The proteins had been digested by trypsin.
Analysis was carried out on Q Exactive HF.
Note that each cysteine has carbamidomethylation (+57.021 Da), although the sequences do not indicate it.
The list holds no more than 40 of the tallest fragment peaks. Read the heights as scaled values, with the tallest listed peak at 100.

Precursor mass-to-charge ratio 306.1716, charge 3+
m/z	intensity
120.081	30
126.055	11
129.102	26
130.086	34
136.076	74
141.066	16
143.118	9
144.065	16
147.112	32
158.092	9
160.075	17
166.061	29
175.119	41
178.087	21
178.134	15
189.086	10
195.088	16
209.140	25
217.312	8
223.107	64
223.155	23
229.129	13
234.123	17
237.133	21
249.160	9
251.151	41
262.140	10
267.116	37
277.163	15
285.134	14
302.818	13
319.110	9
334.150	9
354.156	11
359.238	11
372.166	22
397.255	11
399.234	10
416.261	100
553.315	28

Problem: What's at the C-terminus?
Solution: Arginine, R.

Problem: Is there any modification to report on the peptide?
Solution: No, nothing to report.

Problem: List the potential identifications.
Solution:
- SYIHGLAR - very high, 99%

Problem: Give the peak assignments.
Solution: Y immonium = 136.08 | y1-NH3 = 158.09 | y1 = 175.12 | a2 = 223.11 | y2-NH3 = 229.13 | y5++ = 277.16 | y3 = 359.24 | y4-NH3 = 399.23 | y4 = 416.26 | y5 = 553.32

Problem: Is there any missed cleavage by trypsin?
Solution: None.

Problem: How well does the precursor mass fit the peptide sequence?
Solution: Using the theoretical m/z of 306.1715, one obtains an error of +0.3 ppm.

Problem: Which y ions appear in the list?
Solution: y1, y3, y4 and y5.

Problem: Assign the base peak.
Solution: The identity of the m/z 416.261 peak is y4: the last 4 residues (GLAR), charge 1+.